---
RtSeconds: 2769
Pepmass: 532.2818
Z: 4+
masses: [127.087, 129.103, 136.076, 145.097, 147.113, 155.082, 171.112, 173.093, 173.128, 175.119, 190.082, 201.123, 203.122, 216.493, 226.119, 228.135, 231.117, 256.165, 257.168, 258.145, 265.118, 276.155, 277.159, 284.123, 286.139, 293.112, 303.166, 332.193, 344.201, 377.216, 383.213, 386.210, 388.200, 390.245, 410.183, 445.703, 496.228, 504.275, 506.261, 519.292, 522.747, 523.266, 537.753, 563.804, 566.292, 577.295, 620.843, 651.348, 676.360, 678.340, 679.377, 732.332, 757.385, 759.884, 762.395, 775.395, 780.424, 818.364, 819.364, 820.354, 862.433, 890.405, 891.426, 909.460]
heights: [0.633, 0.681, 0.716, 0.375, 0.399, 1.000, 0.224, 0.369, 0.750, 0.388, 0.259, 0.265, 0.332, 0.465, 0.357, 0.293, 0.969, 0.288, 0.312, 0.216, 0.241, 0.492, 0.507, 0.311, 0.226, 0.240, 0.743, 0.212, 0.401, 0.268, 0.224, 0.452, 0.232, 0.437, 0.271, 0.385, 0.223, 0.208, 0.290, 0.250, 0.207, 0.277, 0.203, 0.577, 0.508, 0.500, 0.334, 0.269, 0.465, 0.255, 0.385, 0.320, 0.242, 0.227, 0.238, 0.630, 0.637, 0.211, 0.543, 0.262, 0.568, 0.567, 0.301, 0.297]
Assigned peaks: 175.119 = y(1) +R, 377.216 = y(3) +TT, 506.261 = y(4) +E, 577.295 = y(5) +A, 678.340 = y(6) +T, 775.395 = y(7) +P, 388.200 = y(7)^2, 519.292 = b(4), 344.201 = b(6)^2 +AP, 563.804 = b(10)^2, 676.360 = b(12)^2 +PQ, 757.385 = y(7)-18, 759.884 = y(14)-18^2, 136.076 = immonium Y
Peptide call: KVQYAPERPGPQPTAETTR, very strong
Monoisotopic mass: 2125.0916 Da | Backbone bonds with an ion: 9 of 18 | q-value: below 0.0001 | Source protein: Beta-arrestin-1 (ARRB1, P49407) | Protein positions: 170-188 | Organism: Homo sapiens | Order not shown by the fragments: K1-Y4, A5-P6, E7-G10, P11-Q12

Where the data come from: The biological material was derived from Homo sapiens. Recorded for this sample: material: brain tissue; clinical group: idiopathic Parkinson's disease. The proteins were cleaved with trypsin. Acquisition: HCD on Q Exactive HF.